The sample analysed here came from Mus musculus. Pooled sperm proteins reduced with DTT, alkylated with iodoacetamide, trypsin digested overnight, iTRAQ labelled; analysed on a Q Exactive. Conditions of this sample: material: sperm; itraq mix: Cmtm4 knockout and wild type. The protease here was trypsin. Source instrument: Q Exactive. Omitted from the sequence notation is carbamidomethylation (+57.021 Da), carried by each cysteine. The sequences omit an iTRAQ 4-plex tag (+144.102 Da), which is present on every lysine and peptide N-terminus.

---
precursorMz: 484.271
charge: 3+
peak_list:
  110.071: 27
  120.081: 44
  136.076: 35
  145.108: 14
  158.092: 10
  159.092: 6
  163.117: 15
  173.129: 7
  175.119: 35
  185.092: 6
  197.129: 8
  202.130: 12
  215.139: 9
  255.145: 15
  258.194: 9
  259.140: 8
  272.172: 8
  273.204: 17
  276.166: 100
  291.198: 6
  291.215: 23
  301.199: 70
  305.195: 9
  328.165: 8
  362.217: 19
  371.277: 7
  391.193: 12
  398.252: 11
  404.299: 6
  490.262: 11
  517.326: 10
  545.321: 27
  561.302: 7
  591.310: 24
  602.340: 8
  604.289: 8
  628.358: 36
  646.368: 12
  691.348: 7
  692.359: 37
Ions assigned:
y1+ +R: 175.12
y2+ +T: 276.17
y3+ +D: 391.19
y4+ +V: 490.26
y5+ +T: 591.31
y6+ +T: 692.36
b1+ +G: 202.13
b2+ +V: 301.20
b3+ +P: 398.25
b4+ +F: 545.32
b5+ +T: 646.37
y1-NH3+: 158.09
y2-NH3+: 259.14
b5-H2O+: 628.36
a2+: 273.20
a4+: 517.33
internal VP: 197.13
internal TL: 215.14
imm. F: 120.08
cleaved tag: 145.11
Best hit: GVPFTLTTVDTR (confidence 0.99)
Formula: C62[13C]3H107N16[15N]O20; Calculated monoisotopic mass: 1449.7949 Da; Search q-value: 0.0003; Source protein: Chloride intracellular channel protein 3 (Clic3, Q9D7P7); Organism: Mus musculus; Order taken from the database: none